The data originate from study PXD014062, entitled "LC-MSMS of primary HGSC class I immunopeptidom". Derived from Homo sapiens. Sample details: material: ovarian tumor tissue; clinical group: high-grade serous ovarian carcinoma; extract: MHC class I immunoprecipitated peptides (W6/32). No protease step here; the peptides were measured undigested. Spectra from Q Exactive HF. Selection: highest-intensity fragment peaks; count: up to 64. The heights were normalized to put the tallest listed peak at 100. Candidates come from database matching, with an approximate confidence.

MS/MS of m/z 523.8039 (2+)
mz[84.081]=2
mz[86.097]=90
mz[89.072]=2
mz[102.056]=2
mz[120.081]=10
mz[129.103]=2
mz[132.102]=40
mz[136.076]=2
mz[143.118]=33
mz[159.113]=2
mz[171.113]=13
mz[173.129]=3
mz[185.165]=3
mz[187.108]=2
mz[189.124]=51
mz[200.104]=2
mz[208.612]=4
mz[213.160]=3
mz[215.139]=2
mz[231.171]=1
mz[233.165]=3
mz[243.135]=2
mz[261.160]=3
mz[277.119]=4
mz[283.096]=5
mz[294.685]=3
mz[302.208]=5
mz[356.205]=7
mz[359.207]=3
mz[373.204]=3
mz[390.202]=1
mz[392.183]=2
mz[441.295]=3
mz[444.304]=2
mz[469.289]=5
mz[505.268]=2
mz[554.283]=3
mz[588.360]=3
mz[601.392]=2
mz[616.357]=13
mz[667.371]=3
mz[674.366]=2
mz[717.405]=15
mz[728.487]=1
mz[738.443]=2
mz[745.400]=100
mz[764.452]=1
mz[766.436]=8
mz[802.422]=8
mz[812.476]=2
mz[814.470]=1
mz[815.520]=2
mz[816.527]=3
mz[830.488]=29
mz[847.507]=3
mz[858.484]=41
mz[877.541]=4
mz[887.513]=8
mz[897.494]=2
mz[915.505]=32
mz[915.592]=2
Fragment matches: 86.097: imm(L/I), 102.056: imm(E), 120.081: imm(F), 132.102: y1, 171.113: y2-H2O, 189.124: y2, 200.104: b2, 215.139: int EL-CO, 233.165: int IF-CO, 243.135: int EL, 261.160: int IF, 277.119: int FE, 302.208: y3, 356.205: b3, 373.204: b6++, 390.202: int IFE, 441.295: a4, 469.289: b4, 588.360: a5, 616.357: b5, 717.405: a6, 745.400: b6, 830.488: a7, 847.507: y7, 858.484: b7, 887.513: a8, 897.494: b8-H2O, 915.505: b8
Peptide candidates:
* AQRIFELGL - 99%
Modified residues: none; Monoisotopic mass: 1045.5920 Da; Precursor error: +1.2 ppm; Organism: Homo sapiens; Neutral mass: 1045.593 Da; Order taken from the database: A1-Q2